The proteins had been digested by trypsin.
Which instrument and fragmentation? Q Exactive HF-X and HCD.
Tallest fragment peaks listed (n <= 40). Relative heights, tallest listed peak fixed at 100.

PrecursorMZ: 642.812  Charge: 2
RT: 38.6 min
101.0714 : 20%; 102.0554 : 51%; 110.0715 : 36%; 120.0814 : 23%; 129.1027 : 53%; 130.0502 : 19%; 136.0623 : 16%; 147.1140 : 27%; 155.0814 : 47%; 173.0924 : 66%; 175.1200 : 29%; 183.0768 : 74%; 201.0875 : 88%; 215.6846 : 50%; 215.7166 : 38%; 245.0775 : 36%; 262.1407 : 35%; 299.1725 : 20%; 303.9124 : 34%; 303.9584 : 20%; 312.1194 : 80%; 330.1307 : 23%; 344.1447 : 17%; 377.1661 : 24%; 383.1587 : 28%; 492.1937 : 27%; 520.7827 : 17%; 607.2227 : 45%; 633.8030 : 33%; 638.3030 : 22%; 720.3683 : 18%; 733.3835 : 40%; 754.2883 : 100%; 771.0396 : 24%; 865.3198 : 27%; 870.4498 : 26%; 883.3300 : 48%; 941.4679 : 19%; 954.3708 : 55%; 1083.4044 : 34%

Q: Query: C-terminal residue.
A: Arginine, symbol R.

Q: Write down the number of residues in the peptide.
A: Residues: 11.

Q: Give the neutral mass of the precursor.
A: 1283.609 Da, obtained as 2 × (m/z − 1.00728).

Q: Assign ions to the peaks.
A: 175.1200 y1; 733.3835 y6; 870.4498 y7; 941.4679 y8; 520.7827 y9²⁺; 245.0775 b2; 344.1447 b3; 633.8030 prec-H2O²⁺; 102.0554 immonium E; 110.0715 immonium H

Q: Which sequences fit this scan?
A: DEVAHTLTENR
Estimated probability: 99%
Competing matches: -

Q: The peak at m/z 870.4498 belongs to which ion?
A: m/z 870.4498 is y7: the last 7 residues (HTLTENR), charge 1+.

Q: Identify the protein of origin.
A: RAC-alpha serine/threonine-protein kinase (Akt1, P31750), residues 190 to 200.

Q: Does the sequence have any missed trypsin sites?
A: Zero missed sites.

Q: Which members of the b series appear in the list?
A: b2 and b3.